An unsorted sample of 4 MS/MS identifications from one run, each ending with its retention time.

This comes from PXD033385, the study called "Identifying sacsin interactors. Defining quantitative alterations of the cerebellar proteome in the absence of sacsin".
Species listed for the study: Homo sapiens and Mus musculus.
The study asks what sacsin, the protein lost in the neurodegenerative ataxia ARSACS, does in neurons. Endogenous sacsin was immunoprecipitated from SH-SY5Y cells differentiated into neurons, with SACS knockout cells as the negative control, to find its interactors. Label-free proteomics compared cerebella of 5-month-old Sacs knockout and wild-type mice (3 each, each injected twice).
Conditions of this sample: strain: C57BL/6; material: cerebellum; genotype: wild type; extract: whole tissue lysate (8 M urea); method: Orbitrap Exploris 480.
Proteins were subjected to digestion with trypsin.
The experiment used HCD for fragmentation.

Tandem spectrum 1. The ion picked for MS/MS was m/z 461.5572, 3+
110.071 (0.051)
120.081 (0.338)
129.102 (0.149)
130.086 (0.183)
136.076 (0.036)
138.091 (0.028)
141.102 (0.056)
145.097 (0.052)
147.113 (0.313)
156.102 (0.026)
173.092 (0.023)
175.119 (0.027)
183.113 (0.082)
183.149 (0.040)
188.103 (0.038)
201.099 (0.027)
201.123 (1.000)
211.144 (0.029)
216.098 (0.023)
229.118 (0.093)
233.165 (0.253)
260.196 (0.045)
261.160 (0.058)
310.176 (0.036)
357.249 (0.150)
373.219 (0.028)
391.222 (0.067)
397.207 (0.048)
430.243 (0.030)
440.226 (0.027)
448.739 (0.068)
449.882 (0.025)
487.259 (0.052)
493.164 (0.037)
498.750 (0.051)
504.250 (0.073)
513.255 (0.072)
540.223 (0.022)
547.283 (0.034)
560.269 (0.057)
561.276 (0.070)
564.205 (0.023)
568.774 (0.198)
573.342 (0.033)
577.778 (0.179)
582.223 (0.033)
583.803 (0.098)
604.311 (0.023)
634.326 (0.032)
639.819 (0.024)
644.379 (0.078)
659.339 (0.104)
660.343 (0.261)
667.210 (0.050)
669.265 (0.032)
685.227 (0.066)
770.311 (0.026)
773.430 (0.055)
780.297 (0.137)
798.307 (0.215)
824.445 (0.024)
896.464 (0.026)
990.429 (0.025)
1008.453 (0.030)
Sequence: DLEEDHACIPIK (99%)
Peak identities: y1 at 147.113 | y2 at 260.196 | y3 at 357.249 | y5 at 573.342 | y6 at 644.379 | y7^2 at 391.222 | y8 at 896.464 | y8^2 at 448.739 | y9^2 at 513.255 | y10^2 at 577.778 | y11^2 at 634.326 | b2 at 229.118 | y1-H2O at 129.102 | y1-NH3 at 130.086 | y8-NH3^2 at 440.226 | y9-H2O^2 at 504.250 | y10-H2O^2 at 568.774 | a2 at 201.123 | internal IP-CO at 183.149 | internal IP at 211.144 | imm(H) at 110.071
Recorded at 38.6 min

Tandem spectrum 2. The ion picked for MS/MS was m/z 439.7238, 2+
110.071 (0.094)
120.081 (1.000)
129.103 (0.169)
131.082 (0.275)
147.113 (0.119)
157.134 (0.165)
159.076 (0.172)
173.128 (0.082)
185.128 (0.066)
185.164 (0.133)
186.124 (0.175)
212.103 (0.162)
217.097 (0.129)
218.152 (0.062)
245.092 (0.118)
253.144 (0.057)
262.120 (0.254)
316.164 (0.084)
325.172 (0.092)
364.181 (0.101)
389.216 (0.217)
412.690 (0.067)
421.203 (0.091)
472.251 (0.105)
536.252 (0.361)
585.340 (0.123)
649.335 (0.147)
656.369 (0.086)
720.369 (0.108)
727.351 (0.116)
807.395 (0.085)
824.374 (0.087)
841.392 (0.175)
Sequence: ASAIM(+15.99)GNAK (99%)
Peak identities: y1 at 147.113 | y2 at 218.152 | y4 at 389.216 | y5 at 536.252 | y6 at 649.335 | y6^2 at 325.172 | y7 at 720.369 | y8 at 807.395 | b2 at 159.076 | y1-H2O at 129.103 | y5-CH4SO at 472.251 | y6-CH4SO at 585.340 | b3-H2O at 212.103 | a2 at 131.082
Recorded at 69.9 min

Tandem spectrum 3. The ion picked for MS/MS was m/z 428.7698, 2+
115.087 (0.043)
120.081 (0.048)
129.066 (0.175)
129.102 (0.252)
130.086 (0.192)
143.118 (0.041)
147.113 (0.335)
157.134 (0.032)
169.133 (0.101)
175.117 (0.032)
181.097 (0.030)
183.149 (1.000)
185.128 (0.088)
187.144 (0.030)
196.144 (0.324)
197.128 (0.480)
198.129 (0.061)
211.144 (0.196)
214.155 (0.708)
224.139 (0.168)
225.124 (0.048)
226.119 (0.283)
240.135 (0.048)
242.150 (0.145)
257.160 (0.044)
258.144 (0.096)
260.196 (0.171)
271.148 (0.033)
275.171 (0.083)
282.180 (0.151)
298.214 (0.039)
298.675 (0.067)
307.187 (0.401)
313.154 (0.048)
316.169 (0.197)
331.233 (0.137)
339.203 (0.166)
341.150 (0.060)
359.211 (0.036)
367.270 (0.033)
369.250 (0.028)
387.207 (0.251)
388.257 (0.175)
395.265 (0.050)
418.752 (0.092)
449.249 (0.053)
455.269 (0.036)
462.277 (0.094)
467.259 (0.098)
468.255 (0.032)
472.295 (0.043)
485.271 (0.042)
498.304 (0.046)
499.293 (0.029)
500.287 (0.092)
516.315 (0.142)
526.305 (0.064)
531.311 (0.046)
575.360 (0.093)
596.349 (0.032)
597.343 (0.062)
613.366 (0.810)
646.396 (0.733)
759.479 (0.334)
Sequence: PIALMALK (99%)
Peak identities: y1 at 147.113 | y2 at 260.196 | y3 at 331.233 | y4 at 462.277 | y5 at 575.360 | y6 at 646.396 | y7 at 759.479 | b2 at 211.144 | b3 at 282.180 | b4 at 395.265 | b5 at 526.305 | b6 at 597.343 | y1-H2O at 129.102 | y1-NH3 at 130.086 | a2 at 183.149 | a4 at 367.270 | internal IAL at 298.214 | internal ALM at 316.169 | internal ALMA at 387.207
Recorded at 49.6 min

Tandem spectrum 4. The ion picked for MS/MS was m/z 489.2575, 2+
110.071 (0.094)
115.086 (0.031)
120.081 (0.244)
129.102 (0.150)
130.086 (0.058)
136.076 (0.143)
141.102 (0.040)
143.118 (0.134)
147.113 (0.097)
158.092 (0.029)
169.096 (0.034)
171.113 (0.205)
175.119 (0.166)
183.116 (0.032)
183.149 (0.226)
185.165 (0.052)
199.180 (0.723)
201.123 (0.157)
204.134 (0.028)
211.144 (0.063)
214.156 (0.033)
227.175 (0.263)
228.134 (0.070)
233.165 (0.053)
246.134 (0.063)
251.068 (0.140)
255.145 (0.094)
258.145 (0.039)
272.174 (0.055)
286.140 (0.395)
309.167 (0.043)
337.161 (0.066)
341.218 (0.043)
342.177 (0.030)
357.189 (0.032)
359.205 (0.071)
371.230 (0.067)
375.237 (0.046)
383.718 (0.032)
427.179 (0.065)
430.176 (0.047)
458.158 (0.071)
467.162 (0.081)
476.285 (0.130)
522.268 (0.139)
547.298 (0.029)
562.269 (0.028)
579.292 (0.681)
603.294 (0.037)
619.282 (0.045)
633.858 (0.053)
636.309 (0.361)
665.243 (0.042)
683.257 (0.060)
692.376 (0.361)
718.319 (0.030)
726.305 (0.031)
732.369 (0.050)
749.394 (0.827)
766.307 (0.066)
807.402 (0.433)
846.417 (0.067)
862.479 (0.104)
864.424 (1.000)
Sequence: LGDICTSLR (99%)
Peak identities: y1 at 175.119 | y3 at 375.237 | y4 at 476.285 | y5 at 579.292 | y6 at 692.376 | y7 at 807.402 | y8 at 864.424 | b2 at 171.113 | b3 at 286.140 | y1-NH3 at 158.092 | y5-NH3 at 562.269 | y8-H2O at 846.417 | a2 at 143.118 | a3 at 258.145 | internal SL at 201.123
Recorded at 39.4 min